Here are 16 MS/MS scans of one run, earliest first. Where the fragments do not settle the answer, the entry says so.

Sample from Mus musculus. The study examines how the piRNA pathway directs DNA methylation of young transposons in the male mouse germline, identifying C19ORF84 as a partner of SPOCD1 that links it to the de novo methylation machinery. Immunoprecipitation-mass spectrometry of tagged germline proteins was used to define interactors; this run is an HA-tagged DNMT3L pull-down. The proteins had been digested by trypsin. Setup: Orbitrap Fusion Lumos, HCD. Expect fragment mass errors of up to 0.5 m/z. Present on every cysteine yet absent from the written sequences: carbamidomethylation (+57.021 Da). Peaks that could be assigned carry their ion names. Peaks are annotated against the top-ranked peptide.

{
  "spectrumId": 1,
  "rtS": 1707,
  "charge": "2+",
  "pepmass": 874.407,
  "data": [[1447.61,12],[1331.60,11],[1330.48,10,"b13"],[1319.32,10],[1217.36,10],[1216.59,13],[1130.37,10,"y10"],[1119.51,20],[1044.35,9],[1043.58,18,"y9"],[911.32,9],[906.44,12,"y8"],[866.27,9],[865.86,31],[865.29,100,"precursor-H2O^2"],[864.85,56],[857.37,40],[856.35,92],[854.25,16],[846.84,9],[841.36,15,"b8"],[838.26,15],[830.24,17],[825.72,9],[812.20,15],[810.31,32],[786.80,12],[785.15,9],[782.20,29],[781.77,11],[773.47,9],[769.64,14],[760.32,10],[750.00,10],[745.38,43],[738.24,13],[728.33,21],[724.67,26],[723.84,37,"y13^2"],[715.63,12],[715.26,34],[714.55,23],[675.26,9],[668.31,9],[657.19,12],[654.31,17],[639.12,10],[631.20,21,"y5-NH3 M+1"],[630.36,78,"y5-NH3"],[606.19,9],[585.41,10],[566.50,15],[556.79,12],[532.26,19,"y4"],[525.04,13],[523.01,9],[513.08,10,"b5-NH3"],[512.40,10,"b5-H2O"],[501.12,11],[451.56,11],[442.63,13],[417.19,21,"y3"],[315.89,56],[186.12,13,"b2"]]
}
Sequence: GKDQTSSHTSADDKNR selected as M+1
Confidence in the match: almost certain
Lower-ranked matches: none found
Chemical formula: C67H111N25O30 | Calculated monoisotopic mass: 1745.7929 Da | Explained intensity: 29% | Cleavages seen: 7 of 15 | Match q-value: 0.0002

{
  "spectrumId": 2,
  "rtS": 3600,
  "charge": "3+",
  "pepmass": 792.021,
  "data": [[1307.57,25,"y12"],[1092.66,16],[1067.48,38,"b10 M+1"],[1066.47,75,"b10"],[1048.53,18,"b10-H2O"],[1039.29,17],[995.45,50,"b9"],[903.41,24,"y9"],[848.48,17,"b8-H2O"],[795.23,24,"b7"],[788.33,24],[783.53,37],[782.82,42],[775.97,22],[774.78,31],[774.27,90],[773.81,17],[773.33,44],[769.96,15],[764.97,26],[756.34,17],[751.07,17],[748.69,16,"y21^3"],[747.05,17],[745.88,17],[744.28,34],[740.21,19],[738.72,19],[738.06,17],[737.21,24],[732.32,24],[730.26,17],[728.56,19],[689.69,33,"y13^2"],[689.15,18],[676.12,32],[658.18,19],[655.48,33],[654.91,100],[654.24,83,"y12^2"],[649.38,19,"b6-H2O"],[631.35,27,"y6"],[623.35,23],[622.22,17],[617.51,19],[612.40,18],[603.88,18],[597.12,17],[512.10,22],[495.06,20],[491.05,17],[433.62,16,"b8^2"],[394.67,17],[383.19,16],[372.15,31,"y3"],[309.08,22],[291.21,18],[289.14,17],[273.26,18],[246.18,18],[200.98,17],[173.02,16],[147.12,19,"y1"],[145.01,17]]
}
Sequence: EGIHTEQAEAPCM(+15.99)GSQASTPQK selected as M+1
Confidence in the match: highly likely
Lower-ranked matches: none found
Chemical formula: C95H153N29O38S2 | Calculated monoisotopic mass: 2372.0373 Da | Explained intensity: 30% | Cleavages seen: 9 of 21 | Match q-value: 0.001

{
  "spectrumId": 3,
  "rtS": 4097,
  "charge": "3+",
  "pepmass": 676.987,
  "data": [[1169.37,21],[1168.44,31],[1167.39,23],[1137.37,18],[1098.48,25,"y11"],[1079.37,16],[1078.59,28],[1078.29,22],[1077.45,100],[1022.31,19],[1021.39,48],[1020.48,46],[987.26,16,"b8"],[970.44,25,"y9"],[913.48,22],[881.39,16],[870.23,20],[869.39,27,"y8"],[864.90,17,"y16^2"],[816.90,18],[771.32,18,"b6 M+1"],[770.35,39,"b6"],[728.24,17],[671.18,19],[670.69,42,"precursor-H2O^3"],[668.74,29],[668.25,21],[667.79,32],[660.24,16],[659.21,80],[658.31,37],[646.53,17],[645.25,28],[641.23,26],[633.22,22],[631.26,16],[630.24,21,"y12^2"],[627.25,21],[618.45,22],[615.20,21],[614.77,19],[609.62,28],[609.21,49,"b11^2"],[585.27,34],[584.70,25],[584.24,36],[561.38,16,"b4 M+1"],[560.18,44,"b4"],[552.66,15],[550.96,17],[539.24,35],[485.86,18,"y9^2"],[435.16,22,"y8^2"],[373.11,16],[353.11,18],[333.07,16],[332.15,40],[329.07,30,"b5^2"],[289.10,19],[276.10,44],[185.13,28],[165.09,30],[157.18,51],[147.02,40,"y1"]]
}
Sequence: HYVCPLCGATGDQAHTLK selected as M+1
Confidence in the match: almost certain
Lower-ranked matches: none found
Chemical formula: C86H134N26O27S2 | Calculated monoisotopic mass: 2026.9353 Da | Explained intensity: 25% | Cleavages seen: 10 of 17 | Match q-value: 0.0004

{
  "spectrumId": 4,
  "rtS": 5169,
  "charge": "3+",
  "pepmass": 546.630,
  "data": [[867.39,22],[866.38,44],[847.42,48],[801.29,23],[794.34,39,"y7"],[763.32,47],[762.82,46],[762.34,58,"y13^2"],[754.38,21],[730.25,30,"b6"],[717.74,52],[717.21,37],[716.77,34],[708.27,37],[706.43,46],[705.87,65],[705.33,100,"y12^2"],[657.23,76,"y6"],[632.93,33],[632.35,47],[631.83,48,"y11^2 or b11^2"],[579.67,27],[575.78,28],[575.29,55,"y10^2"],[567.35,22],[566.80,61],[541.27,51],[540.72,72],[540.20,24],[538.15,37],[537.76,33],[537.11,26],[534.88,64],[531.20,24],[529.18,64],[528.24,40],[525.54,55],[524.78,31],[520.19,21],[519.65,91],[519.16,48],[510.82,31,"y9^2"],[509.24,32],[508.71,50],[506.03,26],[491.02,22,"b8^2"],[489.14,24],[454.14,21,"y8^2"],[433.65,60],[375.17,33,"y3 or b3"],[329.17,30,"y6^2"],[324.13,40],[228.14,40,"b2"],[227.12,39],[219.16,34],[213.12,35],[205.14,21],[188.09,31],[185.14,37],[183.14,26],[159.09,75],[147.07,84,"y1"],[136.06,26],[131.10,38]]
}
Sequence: LNM(+15.99)LEIIHPGQVEK selected as M+1
Confidence in the match: almost certain
Lower-ranked matches: none found
Chemical formula: C72H121N19O22S | Calculated monoisotopic mass: 1635.8654 Da | Explained intensity: 25% | Cleavages seen: 8 of 13 | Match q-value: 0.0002

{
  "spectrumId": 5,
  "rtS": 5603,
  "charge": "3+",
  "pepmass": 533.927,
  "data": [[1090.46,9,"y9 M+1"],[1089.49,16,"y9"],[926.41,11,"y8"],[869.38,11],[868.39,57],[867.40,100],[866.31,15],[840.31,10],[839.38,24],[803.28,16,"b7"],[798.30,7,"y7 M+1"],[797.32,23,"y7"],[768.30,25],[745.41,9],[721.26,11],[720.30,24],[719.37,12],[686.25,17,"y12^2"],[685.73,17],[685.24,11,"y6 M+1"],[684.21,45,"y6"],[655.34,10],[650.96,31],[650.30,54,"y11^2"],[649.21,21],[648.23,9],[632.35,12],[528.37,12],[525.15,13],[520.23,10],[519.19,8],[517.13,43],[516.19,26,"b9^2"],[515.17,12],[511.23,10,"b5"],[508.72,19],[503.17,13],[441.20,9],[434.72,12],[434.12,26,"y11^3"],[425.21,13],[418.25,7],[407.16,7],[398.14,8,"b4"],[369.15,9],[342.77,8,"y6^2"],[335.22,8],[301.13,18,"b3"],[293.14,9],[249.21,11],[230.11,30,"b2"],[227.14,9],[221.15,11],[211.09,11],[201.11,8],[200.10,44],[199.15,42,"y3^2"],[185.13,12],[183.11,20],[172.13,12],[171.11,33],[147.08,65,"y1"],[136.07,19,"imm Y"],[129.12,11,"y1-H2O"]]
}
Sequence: NDAPLYEIN(+0.98)GDHLK
Confidence in the match: highly likely
Lower-ranked matches: none found
Chemical formula: C70H106N18O25 | Calculated monoisotopic mass: 1598.7577 Da | Explained intensity: 38% | Cleavages seen: 10 of 13 | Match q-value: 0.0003

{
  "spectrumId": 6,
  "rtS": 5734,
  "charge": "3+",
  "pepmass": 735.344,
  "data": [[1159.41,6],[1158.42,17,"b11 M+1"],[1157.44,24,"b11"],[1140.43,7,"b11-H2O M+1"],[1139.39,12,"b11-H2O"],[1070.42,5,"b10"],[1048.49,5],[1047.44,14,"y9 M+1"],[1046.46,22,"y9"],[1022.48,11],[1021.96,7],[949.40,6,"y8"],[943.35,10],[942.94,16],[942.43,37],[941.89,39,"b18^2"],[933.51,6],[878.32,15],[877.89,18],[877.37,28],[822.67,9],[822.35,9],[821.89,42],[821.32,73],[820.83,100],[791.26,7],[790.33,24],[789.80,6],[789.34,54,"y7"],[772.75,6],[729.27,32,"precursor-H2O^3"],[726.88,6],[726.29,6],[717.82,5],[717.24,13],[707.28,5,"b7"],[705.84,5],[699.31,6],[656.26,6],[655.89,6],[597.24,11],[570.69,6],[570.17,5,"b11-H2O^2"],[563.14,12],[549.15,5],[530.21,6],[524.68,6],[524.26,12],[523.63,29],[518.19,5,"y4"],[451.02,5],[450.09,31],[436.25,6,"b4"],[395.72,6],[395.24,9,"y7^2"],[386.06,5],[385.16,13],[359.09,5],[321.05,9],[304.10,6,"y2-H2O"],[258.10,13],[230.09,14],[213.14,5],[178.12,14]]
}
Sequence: LPPQSPSM(+15.99)DTSPCPSSPVFR selected as M+1
Confidence in the match: highly likely
Lower-ranked matches: none found
Chemical formula: C94H147N25O32S2 | Calculated monoisotopic mass: 2202.0085 Da | Explained intensity: 28% | Cleavages seen: 8 of 19 | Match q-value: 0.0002

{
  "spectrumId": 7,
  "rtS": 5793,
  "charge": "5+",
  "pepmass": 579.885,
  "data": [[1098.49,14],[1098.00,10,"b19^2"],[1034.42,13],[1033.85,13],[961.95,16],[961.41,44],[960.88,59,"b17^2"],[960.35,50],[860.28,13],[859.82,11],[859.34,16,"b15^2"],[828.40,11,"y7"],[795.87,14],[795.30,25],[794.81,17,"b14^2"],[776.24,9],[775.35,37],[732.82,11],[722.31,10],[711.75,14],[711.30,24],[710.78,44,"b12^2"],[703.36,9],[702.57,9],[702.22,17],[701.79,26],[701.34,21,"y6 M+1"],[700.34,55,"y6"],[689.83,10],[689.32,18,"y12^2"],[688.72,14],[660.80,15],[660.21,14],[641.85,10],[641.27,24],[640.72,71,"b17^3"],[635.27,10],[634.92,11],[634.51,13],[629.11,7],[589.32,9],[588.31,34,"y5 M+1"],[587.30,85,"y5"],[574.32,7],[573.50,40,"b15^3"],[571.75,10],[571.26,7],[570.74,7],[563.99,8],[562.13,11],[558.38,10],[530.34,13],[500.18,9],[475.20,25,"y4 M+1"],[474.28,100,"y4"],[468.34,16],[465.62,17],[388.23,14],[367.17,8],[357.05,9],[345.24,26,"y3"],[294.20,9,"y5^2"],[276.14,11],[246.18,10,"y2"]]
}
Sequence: IM(+15.99)EFHHSHVGQTPAESDFQLLEVAR selected as M+1
Confidence in the match: highly likely
Lower-ranked matches: none found
Chemical formula: C127H192N36O40S | Calculated monoisotopic mass: 2893.3817 Da | Explained intensity: 49% | Cleavages seen: 11 of 24 | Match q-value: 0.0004

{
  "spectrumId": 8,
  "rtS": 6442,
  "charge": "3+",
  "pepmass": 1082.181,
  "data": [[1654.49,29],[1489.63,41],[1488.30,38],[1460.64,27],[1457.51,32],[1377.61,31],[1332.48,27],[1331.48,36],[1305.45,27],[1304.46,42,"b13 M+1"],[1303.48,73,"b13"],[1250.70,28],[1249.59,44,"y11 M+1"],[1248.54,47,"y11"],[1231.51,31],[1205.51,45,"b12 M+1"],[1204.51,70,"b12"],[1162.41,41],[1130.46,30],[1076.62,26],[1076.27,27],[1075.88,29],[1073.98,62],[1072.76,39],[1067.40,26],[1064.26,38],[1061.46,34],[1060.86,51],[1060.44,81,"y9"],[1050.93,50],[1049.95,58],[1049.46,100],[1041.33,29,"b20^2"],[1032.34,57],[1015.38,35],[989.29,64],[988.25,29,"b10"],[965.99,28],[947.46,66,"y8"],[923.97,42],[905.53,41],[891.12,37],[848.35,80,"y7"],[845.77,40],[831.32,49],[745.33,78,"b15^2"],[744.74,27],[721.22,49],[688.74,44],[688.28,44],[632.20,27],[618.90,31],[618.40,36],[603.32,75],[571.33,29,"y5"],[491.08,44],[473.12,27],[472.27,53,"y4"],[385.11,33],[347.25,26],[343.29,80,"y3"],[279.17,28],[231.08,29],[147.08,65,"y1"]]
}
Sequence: KPTTDEGTASSEVNATEEM(+15.99)STLVNYVEPVK selected as M+2
Confidence in the match: almost certain
Lower-ranked matches: none found
Chemical formula: C136H220N34O55S | Calculated monoisotopic mass: 3241.5184 Da | Explained intensity: 33% | Cleavages seen: 13 of 29 | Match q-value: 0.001

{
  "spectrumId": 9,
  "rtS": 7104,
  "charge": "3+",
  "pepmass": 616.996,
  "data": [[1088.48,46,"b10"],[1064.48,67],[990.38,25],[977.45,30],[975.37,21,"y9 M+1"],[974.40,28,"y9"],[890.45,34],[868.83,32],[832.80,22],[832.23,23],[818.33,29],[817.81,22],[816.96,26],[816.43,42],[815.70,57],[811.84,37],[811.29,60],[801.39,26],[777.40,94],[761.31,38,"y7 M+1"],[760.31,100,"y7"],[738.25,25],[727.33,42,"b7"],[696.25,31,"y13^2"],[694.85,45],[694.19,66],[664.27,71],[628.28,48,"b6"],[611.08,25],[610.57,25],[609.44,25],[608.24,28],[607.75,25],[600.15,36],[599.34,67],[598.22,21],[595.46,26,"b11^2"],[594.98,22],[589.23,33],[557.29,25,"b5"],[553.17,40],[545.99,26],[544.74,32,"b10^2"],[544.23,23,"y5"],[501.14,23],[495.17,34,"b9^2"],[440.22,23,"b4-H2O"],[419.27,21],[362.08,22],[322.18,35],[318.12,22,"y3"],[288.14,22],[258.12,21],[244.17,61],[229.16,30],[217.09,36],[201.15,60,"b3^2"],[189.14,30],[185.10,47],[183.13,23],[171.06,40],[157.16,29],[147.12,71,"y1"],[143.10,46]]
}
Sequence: RPFGVAVM(+15.99)DVTDIINGK selected as M+1
Confidence in the match: almost certain
Lower-ranked matches: none found
Chemical formula: C81H134N22O25S | Calculated monoisotopic mass: 1846.9611 Da | Explained intensity: 28% | Cleavages seen: 12 of 16 | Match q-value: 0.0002

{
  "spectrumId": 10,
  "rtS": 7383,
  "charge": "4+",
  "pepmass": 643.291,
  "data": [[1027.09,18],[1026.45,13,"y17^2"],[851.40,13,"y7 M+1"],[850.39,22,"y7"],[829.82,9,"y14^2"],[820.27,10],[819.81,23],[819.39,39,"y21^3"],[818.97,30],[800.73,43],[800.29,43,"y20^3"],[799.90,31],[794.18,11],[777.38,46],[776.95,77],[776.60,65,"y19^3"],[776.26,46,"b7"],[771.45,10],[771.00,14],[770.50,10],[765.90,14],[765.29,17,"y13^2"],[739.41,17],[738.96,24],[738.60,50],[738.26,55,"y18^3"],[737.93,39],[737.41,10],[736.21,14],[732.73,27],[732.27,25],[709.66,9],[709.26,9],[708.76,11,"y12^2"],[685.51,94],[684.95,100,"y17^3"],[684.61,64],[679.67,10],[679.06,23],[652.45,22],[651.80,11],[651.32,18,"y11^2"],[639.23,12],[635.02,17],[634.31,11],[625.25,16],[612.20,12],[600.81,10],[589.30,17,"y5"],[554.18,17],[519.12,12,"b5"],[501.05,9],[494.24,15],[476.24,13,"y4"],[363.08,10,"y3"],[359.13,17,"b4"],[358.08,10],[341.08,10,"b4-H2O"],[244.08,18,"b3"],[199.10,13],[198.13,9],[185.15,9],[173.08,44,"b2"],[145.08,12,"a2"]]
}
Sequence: N(+0.98)GADCPCHQLDNLSHNFLIMGR
Confidence in the match: almost certain
Lower-ranked matches: none found
Chemical formula: C106H164N34O35S3 | Calculated monoisotopic mass: 2569.1260 Da | Explained intensity: 39% | Cleavages seen: 14 of 21 | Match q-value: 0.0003

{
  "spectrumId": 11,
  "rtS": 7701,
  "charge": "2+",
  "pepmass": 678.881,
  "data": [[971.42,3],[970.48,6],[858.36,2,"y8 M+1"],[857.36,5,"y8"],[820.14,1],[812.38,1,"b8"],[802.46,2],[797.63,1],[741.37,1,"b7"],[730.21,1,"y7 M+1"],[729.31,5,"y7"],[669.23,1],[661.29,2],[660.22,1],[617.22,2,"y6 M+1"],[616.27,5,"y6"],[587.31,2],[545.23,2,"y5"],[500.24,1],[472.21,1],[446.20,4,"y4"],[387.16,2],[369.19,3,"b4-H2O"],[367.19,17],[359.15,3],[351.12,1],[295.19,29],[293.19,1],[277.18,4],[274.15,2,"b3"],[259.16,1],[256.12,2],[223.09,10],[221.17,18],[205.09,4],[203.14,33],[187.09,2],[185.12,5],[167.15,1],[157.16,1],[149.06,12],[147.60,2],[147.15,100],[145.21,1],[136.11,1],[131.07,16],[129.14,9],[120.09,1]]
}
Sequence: N(+0.98)GTILQLAVSPSR
Confidence in the match: highly likely
Lower-ranked matches: none found
Chemical formula: C58H101N17O20 | Calculated monoisotopic mass: 1355.7409 Da | Explained intensity: 10% | Cleavages seen: 6 of 12 | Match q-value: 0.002

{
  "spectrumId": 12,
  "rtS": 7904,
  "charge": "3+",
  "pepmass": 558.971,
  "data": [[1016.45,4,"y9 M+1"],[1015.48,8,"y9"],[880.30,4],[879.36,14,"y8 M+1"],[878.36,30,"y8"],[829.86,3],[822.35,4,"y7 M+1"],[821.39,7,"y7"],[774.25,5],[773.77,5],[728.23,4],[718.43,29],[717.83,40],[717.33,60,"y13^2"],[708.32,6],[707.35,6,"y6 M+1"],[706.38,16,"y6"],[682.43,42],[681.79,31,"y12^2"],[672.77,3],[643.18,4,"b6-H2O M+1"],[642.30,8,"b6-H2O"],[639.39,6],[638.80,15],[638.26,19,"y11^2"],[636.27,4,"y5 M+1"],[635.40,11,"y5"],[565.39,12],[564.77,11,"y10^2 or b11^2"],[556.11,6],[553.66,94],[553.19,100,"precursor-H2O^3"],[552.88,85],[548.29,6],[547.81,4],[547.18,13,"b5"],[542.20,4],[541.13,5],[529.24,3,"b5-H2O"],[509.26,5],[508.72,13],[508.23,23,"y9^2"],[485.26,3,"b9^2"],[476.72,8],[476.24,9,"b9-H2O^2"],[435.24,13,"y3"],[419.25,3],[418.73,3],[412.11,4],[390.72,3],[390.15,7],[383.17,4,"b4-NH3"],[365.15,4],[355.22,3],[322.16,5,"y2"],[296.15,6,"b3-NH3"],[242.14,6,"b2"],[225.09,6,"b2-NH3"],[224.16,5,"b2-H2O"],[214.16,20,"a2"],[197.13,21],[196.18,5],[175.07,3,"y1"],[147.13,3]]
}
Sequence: QLASFLHGN(+0.98)ASLLFR
Confidence in the match: almost certain
Lower-ranked matches: none found
Chemical formula: C77H119N21O21 | Calculated monoisotopic mass: 1673.8889 Da | Explained intensity: 50% | Cleavages seen: 12 of 14 | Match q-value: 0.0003

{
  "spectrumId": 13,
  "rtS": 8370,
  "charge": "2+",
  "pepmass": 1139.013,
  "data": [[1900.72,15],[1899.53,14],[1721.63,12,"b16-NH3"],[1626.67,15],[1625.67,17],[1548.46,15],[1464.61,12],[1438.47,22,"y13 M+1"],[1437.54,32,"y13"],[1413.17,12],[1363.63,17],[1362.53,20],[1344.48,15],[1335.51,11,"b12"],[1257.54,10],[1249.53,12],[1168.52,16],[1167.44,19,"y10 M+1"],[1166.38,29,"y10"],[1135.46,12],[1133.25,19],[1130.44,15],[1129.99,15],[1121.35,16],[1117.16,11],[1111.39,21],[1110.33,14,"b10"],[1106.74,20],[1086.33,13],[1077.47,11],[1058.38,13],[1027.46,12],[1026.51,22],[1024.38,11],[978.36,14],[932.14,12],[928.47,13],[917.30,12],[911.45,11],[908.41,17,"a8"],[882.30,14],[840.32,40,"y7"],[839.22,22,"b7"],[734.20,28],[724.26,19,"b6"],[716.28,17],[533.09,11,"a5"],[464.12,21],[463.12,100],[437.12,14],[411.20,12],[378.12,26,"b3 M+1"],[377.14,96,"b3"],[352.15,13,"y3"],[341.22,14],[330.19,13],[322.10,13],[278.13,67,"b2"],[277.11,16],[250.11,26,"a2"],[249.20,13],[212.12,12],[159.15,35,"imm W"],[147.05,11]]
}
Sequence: NYVPSYDPSSPQTSQSWYLG selected as M+1
Confidence in the match: highly likely
Lower-ranked matches: none found
Chemical formula: C103H142N24O35 | Calculated monoisotopic mass: 2275.0069 Da | Explained intensity: 40% | Cleavages seen: 8 of 19 | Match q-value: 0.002

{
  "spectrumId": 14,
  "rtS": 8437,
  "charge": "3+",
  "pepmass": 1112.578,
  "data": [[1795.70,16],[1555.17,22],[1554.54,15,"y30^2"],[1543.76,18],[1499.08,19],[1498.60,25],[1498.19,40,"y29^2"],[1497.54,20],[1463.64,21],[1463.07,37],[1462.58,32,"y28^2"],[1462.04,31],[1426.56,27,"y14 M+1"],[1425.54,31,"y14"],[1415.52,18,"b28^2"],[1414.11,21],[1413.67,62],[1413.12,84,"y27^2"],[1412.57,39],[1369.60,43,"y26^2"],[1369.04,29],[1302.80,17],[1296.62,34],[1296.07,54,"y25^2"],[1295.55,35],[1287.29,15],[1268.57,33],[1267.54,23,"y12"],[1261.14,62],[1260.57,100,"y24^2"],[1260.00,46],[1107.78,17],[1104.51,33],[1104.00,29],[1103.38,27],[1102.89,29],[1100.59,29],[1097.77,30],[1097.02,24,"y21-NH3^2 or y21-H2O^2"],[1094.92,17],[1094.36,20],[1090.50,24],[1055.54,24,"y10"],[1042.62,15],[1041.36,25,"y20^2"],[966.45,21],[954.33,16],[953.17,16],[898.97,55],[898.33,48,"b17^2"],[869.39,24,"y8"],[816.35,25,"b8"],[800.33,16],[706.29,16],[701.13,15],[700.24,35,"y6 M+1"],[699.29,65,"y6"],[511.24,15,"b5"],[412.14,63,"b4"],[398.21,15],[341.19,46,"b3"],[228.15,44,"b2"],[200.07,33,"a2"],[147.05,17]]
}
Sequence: NILAVSFAPLVQPSKNDN(+0.98)GTPDSVGLPPCAVR selected as M+1
Confidence in the match: more likely than not
Lower-ranked matches: NILAVSFAPLVQPSKN(+0.98)DNGTPDSVGLPPCAVR selected as M+1, less likely

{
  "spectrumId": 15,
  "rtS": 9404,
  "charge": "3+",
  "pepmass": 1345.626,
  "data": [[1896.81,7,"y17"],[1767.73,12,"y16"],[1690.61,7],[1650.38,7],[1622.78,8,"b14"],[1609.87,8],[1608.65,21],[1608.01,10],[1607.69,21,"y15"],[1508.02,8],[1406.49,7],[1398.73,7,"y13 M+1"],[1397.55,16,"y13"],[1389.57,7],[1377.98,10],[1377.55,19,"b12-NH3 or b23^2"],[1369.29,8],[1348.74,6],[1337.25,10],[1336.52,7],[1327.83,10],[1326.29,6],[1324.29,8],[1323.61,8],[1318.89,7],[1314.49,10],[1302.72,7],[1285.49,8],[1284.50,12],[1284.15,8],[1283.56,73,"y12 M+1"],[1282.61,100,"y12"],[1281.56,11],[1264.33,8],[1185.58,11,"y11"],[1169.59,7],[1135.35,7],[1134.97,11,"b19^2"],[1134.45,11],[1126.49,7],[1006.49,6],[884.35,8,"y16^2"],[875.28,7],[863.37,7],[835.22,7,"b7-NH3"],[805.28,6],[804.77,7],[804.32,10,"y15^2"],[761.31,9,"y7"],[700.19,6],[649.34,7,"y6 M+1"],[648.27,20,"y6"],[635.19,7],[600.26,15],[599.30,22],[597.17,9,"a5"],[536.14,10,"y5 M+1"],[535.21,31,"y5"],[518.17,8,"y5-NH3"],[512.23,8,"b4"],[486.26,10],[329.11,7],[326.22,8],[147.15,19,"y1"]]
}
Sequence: STYCLLNGLTDRDLCELNECPLDPGGYFIIN(+0.98)GSEK
Confidence in the match: more likely than not
Lower-ranked matches: none found

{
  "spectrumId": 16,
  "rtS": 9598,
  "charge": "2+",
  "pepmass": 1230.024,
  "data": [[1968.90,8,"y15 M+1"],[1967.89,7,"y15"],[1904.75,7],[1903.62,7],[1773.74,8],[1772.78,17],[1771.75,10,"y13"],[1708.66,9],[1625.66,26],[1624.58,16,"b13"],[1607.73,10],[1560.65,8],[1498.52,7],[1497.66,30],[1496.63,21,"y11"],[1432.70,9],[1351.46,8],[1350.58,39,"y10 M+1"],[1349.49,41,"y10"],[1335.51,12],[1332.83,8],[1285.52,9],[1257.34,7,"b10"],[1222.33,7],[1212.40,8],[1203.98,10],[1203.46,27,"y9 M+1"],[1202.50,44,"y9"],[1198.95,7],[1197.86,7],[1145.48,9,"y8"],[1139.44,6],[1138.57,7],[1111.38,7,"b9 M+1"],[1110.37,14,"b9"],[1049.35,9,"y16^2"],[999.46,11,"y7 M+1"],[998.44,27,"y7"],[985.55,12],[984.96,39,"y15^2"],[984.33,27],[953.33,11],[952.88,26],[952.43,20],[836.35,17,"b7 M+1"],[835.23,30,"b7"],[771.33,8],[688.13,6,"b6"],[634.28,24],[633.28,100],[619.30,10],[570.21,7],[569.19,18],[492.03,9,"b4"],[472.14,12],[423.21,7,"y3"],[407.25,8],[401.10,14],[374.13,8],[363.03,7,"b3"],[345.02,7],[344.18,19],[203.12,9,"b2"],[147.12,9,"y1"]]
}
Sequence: DSCEPVM(+15.99)QFFGFYWPEM(+31.99)LK
Confidence in the match: more likely than not
Lower-ranked matches: DSCEPVM(+15.99)QFFGFYW(+31.99)PEMLK, less likely
Same sequence; the site is what is uncertain.